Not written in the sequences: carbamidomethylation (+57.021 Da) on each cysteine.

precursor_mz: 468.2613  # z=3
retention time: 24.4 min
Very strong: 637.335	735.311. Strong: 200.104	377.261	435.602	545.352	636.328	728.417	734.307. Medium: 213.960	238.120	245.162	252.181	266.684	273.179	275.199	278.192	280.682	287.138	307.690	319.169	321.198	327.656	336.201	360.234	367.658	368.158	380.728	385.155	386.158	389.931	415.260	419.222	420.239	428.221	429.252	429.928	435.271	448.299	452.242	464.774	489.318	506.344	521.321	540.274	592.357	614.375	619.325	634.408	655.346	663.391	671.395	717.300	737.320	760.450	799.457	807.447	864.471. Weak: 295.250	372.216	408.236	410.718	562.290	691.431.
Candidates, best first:
1) R(+6)K(+4)PNAGGS(ph)PAPVR(+6) | 99%
Elemental formula: C43[13C]12H92[2H]4N21O19P
Theoretical neutral mass: 1401.7583 Da
Matched intensity: 37%
Bonds covered: 8 of 12
Protein's organism: Homo sapiens
Observed mass: 1401.762 Da
Fragment matches: 377.261 (y3 +PVR(+6)), 448.299 (y4 +A), 545.352 (y5 +P), 273.179 (y5²⁺), 295.250 (b2 +R(+6)K(+4)), 506.344 (b4 +PN), 634.408 (b6 +AG), 691.431 (b7 +G), 562.290 (b11²⁺), 360.234 (y3-NH3), 614.375 (y6-H3PO4), 307.690 (y6-H3PO4²⁺), 671.395 (y7-H3PO4), 336.201 (y7-H3PO4²⁺), 728.417 (y8-H3PO4), 799.457 (y9-H3PO4), 489.318 (b4-NH3), 245.162 (b4-NH3²⁺), 280.682 (b5-NH3²⁺), 760.450 (b8-H3PO4), 380.728 (b8-H3PO4²⁺), 429.252 (b9-H3PO4²⁺), 464.774 (b10-H3PO4²⁺), 435.602 (precursor-H3PO4³⁺), 415.260 (internal-K(+4)PNA)

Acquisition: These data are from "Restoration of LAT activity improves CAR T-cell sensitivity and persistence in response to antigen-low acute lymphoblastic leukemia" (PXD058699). Origin (species): Homo sapiens. Conditions of this sample: strain: Jurkat (CD22BBz CAR clone) co-incubated with NALM6; material: cells; time: 15 min co-incubation; extract: phosphopeptides (TiO2 and Fe-NTA enrichment); fraction: high pH fraction 11. Peptides were generated by digestion with trypsin. Which instrument and fragmentation? Q Exactive HF-X and HCD.